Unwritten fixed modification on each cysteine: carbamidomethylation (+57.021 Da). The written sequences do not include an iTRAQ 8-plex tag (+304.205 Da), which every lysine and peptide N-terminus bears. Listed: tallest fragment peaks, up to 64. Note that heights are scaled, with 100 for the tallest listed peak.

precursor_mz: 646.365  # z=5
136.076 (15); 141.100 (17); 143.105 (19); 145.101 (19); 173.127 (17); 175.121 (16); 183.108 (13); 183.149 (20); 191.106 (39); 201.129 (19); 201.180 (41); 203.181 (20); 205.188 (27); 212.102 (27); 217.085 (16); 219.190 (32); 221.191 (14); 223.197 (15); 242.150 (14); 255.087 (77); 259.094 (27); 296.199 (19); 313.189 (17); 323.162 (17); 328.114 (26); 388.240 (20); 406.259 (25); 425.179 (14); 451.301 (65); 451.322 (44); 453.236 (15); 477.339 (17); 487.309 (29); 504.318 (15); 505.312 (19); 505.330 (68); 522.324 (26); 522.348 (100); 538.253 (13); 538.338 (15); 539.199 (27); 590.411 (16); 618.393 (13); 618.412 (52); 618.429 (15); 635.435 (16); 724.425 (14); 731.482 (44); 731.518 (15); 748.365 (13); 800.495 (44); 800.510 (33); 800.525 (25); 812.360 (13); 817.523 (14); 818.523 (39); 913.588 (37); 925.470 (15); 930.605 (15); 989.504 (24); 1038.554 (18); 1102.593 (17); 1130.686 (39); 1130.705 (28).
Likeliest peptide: TVLLSIQALLSAPNPDDPLSENIAK
Confidence: 90%
Alternative assignments: none in contention
Modified residues: only the fixed ones | Intensity explained: 32%
Fragment annotation:
522.348: y2
505.330: b2
618.412: b3
451.322: y1
818.523: b5
913.588: b6-H2O
487.309: b2-H2O
1130.705: b8
328.114: internal-PDD
406.259: b1
800.525: b5-H2O
477.339: a2
590.411: a3
635.435: y3

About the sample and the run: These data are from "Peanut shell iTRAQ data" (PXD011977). The sample analysed here came from Arachis hypogaea. Sample details: run type: fraction series; material: shell; extract: high-pH reversed-phase peptide fraction; itraq channels: mixed treatment conditions. Proteolysis was carried out with trypsin. Acquired on TripleTOF 5600.